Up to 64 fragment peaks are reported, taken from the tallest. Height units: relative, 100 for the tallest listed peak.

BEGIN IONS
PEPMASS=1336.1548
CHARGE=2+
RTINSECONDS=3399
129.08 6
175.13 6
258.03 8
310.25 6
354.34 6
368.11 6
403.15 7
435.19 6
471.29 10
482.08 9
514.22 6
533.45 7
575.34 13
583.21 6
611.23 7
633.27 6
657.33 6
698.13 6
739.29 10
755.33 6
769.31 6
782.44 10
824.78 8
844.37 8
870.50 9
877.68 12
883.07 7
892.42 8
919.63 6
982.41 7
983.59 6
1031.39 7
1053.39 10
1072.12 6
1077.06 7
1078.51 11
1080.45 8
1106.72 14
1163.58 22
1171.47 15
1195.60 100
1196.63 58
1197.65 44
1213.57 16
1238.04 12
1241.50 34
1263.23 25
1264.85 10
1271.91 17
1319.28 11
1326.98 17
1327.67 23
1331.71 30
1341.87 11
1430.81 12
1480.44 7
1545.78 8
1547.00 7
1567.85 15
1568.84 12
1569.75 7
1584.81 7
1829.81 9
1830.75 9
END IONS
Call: [-17.0265]-QLEQEQMKQDVPSFRPGDTVEVK [0.99]
Modified residues: cyclisation to pyroglutamate on the N-terminus | Calculated mass: 2670.2959 Da | Precursor error: -0.3 ppm | Explained intensity: 28% | Cleavages seen: 11 of 22 | Stretches of unproven order: Q1-E3, K8-Q9, P12-R15, P16-D18, T19-V22
Fragment assignments: [(575.34, "y5"), (844.37, "y8"), (1331.71, "y12"), (1430.81, "y13"), (1545.78, "y14"), (354.34, "b3"), (482.08, "b4"), (611.23, "b5"), (739.29, "b6"), (870.50, "b7"), (1241.50, "b10"), (1263.23, "b22 2+"), (129.08, "y1-H2O"), (657.33, "y12-H2O 2+"), (892.42, "y16-H2O 2+"), (583.21, "a5"), (1213.57, "a10"), (1326.98, "precursor-H2O 2+")]

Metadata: Protease used: trypsin. Note that the data were acquired on Orbitrap Fusion with HCD fragmentation. MS2 resolution: low (0.5 m/z tolerance).